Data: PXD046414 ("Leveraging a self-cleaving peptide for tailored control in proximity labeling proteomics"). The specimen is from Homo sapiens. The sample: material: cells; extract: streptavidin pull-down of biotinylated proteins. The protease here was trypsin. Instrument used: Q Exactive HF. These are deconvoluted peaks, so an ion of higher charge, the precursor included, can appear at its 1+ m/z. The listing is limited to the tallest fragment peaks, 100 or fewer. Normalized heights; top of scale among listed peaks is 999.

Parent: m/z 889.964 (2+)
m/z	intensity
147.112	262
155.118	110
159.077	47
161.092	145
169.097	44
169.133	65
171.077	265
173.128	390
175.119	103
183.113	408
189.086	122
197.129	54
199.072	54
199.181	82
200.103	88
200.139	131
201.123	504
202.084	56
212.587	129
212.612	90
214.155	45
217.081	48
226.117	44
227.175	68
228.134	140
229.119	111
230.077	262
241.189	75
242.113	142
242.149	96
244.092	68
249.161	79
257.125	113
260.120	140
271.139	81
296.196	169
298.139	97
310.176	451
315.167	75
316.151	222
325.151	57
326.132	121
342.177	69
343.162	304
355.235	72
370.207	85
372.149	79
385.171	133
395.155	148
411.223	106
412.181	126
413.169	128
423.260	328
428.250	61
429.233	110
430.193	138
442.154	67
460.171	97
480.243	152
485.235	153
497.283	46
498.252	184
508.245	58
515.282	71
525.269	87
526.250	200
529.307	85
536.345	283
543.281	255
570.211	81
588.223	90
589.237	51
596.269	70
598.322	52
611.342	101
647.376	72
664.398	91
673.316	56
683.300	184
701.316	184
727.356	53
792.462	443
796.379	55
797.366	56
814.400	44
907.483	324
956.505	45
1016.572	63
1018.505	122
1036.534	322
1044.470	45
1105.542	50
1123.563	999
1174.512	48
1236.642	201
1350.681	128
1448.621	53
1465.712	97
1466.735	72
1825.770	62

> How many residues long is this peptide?
The peptide has 16 residues.

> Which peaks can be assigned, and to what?
147.112 is y1, 173.128 is a2, 183.113 is b2-H2O, 189.086 is int(SE-CO), 199.072 is int(SE-H2O), 199.181 is int(LL-CO), 200.103 is int(AQ), 200.139 is int(NL-CO), 201.123 is b2, 202.084 is int(DN-CO), 214.155 is int(QL-CO), 217.081 is int(SE), 227.175 is int(LL), 228.134 is int(NL), 229.119 is int(LD), 230.077 is int(DN), 242.149 is int(QL), 244.092 is int(DGA), 257.125 is int(GAQ), 296.196 is b3-H2O, 298.139 is int(SLD-H2O), 310.176 is y2, 315.167 is int(NLS), 316.151 is int(SLD), 343.162 is int(LDN), 355.235 is int(QLL), 370.207 is int(GAQL), 372.149 is int(DGAQ), 411.223 is b4-H2O, 423.260 is y3, 429.233 is b4, 430.193 is int(SLDN), 515.282 is a5, 525.269 is b5-H2O, 526.250 is b5-NH3, 536.345 is y4, 543.281 is b5, 647.376 is y5-NH3, 664.398 is y5, 792.462 is y7, 907.483 is y8, 1018.505 is y9-H2O, 1036.534 is y9, 1044.470 is b10, 1105.542 is y10-H2O, 1123.563 is y10, 1236.642 is y11, 1350.681 is y12, 1465.712 is y13

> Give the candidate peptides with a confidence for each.
ISLDNLSEDGAQLLYK
Assignment confidence: 99%

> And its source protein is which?
Histone-lysine N-methyltransferase 2C (KMT2C, Q8NEZ4), residues 1381 to 1396.

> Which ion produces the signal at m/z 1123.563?
Peak at m/z 1123.563, assigned y10: the last 10 residues (SEDGAQLLYK), charge 1+.

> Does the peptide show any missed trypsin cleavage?
None present.

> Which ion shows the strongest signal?
m/z 1123.563 corresponds to y10, i.e. the last 10 residues (SEDGAQLLYK), charge 1+.